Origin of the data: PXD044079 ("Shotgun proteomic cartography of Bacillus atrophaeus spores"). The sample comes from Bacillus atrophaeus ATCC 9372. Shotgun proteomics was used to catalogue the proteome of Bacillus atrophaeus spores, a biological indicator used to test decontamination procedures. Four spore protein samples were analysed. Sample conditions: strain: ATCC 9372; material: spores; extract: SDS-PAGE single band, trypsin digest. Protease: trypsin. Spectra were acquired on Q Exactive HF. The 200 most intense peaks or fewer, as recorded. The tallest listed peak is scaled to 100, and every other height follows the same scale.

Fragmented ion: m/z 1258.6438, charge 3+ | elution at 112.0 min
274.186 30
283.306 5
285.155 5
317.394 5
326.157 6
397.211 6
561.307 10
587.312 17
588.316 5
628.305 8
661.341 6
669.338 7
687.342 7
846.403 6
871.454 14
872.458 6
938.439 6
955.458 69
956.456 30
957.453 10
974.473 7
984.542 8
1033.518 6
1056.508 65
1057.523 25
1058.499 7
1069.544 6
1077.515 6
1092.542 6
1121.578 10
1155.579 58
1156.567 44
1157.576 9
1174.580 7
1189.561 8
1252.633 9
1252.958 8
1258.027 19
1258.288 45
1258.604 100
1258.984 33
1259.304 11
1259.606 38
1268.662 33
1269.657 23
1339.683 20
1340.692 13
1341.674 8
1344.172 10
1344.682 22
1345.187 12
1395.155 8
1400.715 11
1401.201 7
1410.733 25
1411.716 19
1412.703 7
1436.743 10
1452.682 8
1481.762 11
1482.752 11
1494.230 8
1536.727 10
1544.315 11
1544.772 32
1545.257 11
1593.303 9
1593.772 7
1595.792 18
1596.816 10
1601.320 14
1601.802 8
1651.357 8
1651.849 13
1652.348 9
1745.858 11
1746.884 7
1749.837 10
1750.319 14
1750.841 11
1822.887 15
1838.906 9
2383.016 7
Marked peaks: 628.305: y6 | 955.458: y9 | 1056.508: y10 | 1155.579: y11 | 1268.662: y12 | 1339.683: y13 | 1410.733: y14 | 1481.762: y15 | 1595.792: y16 | 1344.172: y27 2+ | 1400.715: y28 2+ | 1544.315: y31 2+ | 1651.357: y33 2+ | 285.155: b3 | 687.342: b7 | 974.473: b10 | 1838.906: b19 | 1033.518: b21 2+ | 938.439: y9-NH3 | 661.341: y13-H2O 2+ | 669.338: b7-H2O | 1069.544: b11-H2O | 1749.837: b18-H2O | 1252.633: precursor-H2O 3+ | 956.456: y9 13C | 957.453: y9 13C2 | 1252.958: precursor-H2O 3+ 13C | 1269.657: y12 13C | 1340.692: y13 13C | 1344.682: y27 2+ 13C | 1345.187: y27 2+ 13C2 | 1651.849: y33 2+ 13C | 1652.348: y33 2+ 13C2 | 1750.841: b18-H2O 13C
Best hit: GQVGMTITDAIGQSVAHTAINLNAAAIVTPTESGHTAR
Estimated confidence: 90%
Modified residues: none
Elemental formula: C159H265N49O55S
Precursor error: -1.9 ppm
Share of listed intensity explained: 44%
Bonds covered: 16 of 37
Protein: Pyruvate kinase (BATR1942_12375, A0ABM5M011)
Protein positions: 350-387
Taxon: Bacillus atrophaeus